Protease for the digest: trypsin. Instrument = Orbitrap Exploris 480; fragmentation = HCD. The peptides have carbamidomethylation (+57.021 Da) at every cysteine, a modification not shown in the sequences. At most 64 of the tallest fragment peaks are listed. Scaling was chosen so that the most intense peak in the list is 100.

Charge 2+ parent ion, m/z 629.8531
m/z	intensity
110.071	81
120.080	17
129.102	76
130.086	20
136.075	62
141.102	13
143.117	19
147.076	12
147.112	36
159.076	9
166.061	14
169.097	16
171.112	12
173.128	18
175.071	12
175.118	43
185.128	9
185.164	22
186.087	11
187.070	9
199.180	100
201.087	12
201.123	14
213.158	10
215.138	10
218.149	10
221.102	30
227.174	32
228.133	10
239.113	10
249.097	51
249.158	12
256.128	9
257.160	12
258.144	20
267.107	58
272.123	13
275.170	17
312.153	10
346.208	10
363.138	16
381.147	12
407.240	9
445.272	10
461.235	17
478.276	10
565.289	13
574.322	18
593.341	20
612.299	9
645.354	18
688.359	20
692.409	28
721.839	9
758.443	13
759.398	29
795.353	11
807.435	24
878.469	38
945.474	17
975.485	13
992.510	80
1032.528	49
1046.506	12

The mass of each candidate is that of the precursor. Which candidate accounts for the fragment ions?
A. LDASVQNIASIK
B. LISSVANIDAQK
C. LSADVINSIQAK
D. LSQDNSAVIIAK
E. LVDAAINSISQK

B
Matched fragment ions of the b and y series: 1 for A, 9 for B, 4 for C, 3 for D and 3 for E.

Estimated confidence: 0.99
What each peak is: 129.10 [y1-H2O], 130.09 [y1-NH3], 147.11 [y1], 199.18 [a2], 227.17 [b2], 257.16 [y2-H2O], 258.14 [y2-NH3], 275.17 [y2], 346.21 [y3], 461.24 [y4], 574.32 [y5], 688.36 [y6], 759.40 [y7], 1032.53 [y10]
Likely interfering peptide: EHNADVTGFIR (2+, m/z 629.81): 175.12 [y1], 267.11 [b2], 593.34 [y5], 692.41 [y6], 807.44 [y7], 878.47 [y8], 992.51 [y9]